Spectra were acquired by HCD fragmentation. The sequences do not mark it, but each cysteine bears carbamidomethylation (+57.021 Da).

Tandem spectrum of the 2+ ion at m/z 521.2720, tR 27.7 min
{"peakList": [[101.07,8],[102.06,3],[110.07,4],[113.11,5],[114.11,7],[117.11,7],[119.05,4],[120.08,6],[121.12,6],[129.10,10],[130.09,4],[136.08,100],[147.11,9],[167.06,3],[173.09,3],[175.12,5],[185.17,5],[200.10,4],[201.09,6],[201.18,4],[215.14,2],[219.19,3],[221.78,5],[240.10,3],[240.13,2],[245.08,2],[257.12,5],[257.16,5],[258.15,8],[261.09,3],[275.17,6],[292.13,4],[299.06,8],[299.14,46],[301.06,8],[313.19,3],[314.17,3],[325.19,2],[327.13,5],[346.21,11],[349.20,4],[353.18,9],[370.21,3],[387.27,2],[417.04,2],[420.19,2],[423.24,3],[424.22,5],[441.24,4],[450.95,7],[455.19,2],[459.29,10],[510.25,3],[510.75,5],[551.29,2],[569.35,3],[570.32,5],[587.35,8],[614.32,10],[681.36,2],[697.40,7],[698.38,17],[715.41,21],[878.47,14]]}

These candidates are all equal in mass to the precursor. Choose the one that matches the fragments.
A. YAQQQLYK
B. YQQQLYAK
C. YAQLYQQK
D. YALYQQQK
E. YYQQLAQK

Choice E, YYQQLAQK. In terms of matched b and y ions, the counts are 2 for A, 4 for B, 3 for C, 3 for D and 9 for E.

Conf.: 99%
Annotation: immonium Q 101.07; y(1)-H2O 129.10; y(1)-NH3 130.09; immonium Y 136.08; y(1) 147.11; internal-AQ 200.10; internal-QQ 257.12; y(2)-H2O 257.16; y(2)-NH3 258.15; y(2) 275.17; internal-YQ 292.13; a(2) 299.14; internal-QLA 313.19; b(2) 327.13; y(3) 346.21; internal-QQL 370.21; internal-YQQ 420.19; internal-QQLA 441.24; b(3) 455.19; y(4) 459.29; y(5)-NH3 570.32; y(5) 587.35; y(6)-NH3 698.38; y(6) 715.41; y(7) 878.47